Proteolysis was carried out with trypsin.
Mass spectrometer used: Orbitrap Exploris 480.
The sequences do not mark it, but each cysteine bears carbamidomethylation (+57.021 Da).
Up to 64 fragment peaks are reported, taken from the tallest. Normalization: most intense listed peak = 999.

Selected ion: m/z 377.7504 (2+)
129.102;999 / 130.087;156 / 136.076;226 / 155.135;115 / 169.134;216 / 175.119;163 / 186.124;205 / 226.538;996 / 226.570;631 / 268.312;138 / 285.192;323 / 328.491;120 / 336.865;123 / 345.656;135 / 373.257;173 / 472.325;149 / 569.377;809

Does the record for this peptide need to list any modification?
No.

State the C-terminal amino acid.
Arginine, R.

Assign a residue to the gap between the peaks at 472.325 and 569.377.
Spacing 97.052 -> proline (P), residue mass 97.053.

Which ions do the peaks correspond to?
175.119 y1 +R
373.257 y3 +VV
472.325 y4 +V
569.377 y5 +P
285.192 y5++
186.124 b2 +GK

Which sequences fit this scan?
1) GKPVVVR (0.98)

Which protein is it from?
L-aspartate aminotransferase apoenzyme (SAMN02745226_00886, A0A1M7SHX9), residues 133 to 139.

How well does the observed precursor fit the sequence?
Calculation gives m/z 377.7503, hence an error of +0.2 ppm.